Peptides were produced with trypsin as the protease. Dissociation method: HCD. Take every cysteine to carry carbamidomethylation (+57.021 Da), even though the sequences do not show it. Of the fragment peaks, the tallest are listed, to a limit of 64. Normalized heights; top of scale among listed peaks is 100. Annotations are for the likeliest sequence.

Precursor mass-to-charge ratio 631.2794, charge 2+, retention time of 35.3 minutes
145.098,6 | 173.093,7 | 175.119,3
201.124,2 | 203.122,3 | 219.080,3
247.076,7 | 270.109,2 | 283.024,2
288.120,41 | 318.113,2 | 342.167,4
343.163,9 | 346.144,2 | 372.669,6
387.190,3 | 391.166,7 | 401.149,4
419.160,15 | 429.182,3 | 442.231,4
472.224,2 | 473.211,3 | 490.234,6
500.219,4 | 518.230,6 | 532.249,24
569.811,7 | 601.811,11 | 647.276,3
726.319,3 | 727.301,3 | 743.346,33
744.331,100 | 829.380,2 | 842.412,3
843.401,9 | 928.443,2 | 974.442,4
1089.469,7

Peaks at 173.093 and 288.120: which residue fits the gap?
Between the peaks lies a gap of 115.027, matching aspartate (D), for which the residue mass is 115.027.

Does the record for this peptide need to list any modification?
Yes. Mods: deamidation on N7.

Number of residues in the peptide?
13 residues long.

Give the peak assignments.
175.119 is y1 +R; 532.249 is y6; 647.276 is y7 +N[Deamidated]; 744.331 is y8 +P; 372.669 is y8++; 843.401 is y9 +V; 974.442 is y10 +M; 1089.469 is y11 +D; 173.093 is b2 +TA; 288.120 is b3 +D; 419.160 is b4 +M; 518.230 is b5 +V; 726.319 is y8-H2O; 727.301 is y8-NH3; 270.109 is b3-H2O; 401.149 is b4-H2O; 500.219 is b5-H2O; 145.098 is a2; 391.166 is a4; 490.234 is a5; 219.080 is DM-CO internal; 247.076 is DM internal; 318.113 is ADM internal; 346.144 is DMV internal

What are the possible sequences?
TADMVPN[Deamidated]GGGGER
Confidence in the match: 0.99

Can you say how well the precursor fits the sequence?
Referenced to the computed m/z of 631.2775, the error is +3.0 ppm.